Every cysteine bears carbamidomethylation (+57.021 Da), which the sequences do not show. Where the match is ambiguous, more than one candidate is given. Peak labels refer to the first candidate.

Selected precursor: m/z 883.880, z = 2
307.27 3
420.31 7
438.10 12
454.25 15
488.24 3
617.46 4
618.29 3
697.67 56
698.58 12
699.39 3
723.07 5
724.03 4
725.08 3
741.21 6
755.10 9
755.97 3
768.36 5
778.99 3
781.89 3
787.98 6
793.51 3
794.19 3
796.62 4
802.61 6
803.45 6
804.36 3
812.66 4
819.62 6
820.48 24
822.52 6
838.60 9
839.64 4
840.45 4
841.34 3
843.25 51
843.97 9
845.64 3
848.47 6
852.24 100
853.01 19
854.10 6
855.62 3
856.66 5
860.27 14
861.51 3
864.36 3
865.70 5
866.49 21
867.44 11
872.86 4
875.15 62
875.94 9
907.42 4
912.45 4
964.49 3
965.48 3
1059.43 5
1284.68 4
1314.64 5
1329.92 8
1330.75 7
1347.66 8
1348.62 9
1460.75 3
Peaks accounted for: 307.27: y2 +CK | 420.31: y3 +I | 907.42: y8 | 454.25: y8++ | 964.49: y9 +G | 1348.62: y12 +DRL | 755.10: y13++ +C | 819.62: y14++ +E | 860.27: b7 | 1347.66: b12 | 1460.75: b13 +I | 1059.43: y10-H2O | 843.25: b7-NH3 | 875.15: prec-H2O++
Assignment: EECDRLGPGM[Oxidation]ADICK 0.99
Mods: oxidation on M10
Calculated mass: 1765.7433 Da
Share of listed intensity explained: 31%
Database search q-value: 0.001
From protein: Prosaposin (PSAP, P07602)
Species: Homo sapiens
Observed mass: 1765.745 Da

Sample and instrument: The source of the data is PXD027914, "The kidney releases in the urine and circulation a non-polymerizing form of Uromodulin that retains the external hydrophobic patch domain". Taxonomy: Homo sapiens. Sample conditions: method: Orbitrap Fusion Lumos, trypsin digest, CID. Protease: trypsin. How were the ions fragmented? By CID. The fragment scans are low resolution (about ±0.5 m/z).